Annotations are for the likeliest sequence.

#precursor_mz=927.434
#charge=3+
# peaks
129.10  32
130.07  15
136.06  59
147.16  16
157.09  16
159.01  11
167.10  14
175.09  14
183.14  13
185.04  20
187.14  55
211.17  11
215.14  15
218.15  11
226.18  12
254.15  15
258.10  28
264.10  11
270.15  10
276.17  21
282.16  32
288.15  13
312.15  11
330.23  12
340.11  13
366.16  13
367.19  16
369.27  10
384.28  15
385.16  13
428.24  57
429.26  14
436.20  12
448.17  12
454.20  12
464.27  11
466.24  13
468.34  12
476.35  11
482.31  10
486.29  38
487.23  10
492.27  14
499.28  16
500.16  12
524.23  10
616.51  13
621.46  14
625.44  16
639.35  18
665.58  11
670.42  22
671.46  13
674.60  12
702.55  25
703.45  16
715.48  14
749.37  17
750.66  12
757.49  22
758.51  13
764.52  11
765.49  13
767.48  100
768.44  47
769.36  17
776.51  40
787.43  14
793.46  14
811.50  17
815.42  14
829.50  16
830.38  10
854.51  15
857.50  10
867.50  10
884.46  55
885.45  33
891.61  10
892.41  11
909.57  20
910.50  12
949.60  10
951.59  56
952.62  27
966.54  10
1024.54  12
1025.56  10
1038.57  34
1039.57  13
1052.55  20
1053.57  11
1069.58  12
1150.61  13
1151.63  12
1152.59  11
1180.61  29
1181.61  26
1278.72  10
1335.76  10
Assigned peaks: 147.16 y1 | 276.17 y2 | 486.29 y4 | 670.42 y6 | 767.48 y7 | 854.51 y8 | 951.59 y9 | 476.35 y9++ | 1038.57 y10 | 1151.63 y11 | 1335.76 y13 | 215.14 b2 | 1150.61 b10 | 129.10 y1-H2O | 468.34 y4-H2O | 884.46 b8-H3PO4 | 1052.55 b10-H3PO4 | 1180.61 b11-H3PO4 | 187.14 a2 | 787.43 a7 | 815.42 b7 or b14++ | 487.23 y4 isotope | 768.44 y7 isotope | 885.45 b8-H3PO4 isotope | 952.62 y9 isotope | 1039.57 y10 isotope | 1053.57 b10-H3PO4 isotope | 1152.59 y11 isotope | 1181.61 b11-H3PO4 isotope
Peptide: DVSDERLS[+79.9663]PAKS[+79.9663]PSLSPSPPSPIEK
Reliability: fair
Other contenders: DVS[+79.9663]DERLSPAKS[+79.9663]PSLSPSPPSPIEK - speculative
The doubt is over which residue is modified.

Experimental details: Sampled organism(s): Mus musculus. Data were collected on Orbitrap Fusion Lumos. Expect fragment mass errors of up to 0.5 m/z.